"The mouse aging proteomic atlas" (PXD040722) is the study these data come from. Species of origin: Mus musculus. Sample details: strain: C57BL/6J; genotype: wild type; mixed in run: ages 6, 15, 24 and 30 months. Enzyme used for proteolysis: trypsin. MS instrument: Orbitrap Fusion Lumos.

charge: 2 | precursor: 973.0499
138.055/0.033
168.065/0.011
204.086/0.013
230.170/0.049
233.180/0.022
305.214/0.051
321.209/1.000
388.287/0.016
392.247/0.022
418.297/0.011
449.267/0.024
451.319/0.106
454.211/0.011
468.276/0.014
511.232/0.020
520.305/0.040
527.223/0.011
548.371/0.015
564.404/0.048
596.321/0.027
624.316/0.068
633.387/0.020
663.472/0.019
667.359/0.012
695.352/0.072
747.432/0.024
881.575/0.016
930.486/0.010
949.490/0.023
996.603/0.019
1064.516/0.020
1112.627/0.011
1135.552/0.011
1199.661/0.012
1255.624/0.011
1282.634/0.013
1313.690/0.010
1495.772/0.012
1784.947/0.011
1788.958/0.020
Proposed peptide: (+304.21)-SGALNSN(+0.98)DAFVLK(+304.21) (0.95)
Modifications: a TMTpro tag on the N-terminus, deamidation on N7 and a TMTpro tag on K13; Matched intensity: 23%; Protein's organism: Mus musculus; Measured neutral mass: 1944.085 Da; Order taken from the database: S6-N7
Matched peaks: 305.214 tag ion, 392.247 b1+, 449.267 b2+, 451.319 y1+, 520.305 b3+, 564.404 y2+, 633.387 b4+, 663.472 y3+, 747.432 b5+, 881.575 y5+, 949.490 b7+, 996.603 y6+, 1064.516 b8+, 1135.552 b9+